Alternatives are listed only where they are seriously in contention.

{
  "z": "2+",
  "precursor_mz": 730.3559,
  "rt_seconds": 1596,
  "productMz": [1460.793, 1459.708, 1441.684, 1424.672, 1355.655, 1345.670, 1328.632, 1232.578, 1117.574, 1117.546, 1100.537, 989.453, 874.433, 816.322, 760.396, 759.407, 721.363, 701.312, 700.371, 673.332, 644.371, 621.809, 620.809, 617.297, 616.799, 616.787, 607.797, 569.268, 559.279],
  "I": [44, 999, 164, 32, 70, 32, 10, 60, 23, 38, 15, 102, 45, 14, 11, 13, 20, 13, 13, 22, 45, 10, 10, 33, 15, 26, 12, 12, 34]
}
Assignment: NLDKDDDEILNR, 99%
PTMs: none
Calculated monoisotopic mass: 1458.6951 Da
Error: +1.5 ppm
Bonds covered: 7 of 11
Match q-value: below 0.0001
Residues whose order the peaks leave open: E8-R12
Peak identities: 1459.708 parent | 989.453 y8 | 1232.578 y10 | 874.433 y7 | 644.371 y5 | 1117.546 y9 | 559.279 y9++ | 1345.670 y11 | 616.787 y10++ | 673.332 y11++ | 721.363 parent-H2O++ | 1100.537 y9-NH3 | 816.322 b7 | 701.312 b6 | 759.407 y6 | 607.797 y10-H2O++ | 1328.632 y11-NH3

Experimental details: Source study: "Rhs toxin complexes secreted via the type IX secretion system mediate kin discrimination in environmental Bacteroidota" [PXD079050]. The sample analysed here came from Chryseobacterium nematophagum. Protein cleavage by trypsin. Measurements were performed with timsTOF HT as the instrument.